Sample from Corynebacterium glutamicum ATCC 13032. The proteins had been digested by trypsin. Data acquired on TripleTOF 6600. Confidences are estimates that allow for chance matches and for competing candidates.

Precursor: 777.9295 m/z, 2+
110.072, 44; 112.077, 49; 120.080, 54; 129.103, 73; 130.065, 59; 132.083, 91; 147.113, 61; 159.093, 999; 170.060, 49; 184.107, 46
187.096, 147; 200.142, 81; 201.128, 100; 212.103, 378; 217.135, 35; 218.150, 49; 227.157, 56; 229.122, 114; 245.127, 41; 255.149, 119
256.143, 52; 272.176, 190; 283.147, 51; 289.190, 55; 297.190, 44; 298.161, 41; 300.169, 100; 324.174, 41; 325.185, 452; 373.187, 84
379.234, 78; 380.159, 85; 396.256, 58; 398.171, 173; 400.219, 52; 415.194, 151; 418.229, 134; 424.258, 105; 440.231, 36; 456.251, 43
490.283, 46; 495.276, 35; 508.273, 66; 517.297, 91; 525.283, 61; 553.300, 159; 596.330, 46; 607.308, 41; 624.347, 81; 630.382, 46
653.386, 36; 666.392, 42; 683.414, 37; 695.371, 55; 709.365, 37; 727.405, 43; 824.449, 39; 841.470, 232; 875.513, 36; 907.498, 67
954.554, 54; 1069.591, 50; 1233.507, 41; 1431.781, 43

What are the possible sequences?
SVWLDIPNLVEAAK, near certain

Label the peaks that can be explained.
y1-H2O (129.10); y1 (147.11); W immonium (159.09); y2 (218.15); y3 (289.19); IPN internal (325.19); b3 (373.19); y4-H2O (400.22); WLD internal (415.19); y4 (418.23); PNLV internal (424.26); y5 (517.30); PNLVE internal (553.30); y6 (630.38); y7-NH3 (727.41); y8-NH3 (824.45); y8 (841.47); y9 (954.55); y10 (1069.59)

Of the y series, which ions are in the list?
y1, y2, y3, y4, y5, y6, y8, y9 and y10.

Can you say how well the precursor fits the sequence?
Taking 777.9299 as the calculated m/z, the error equals -0.6 ppm.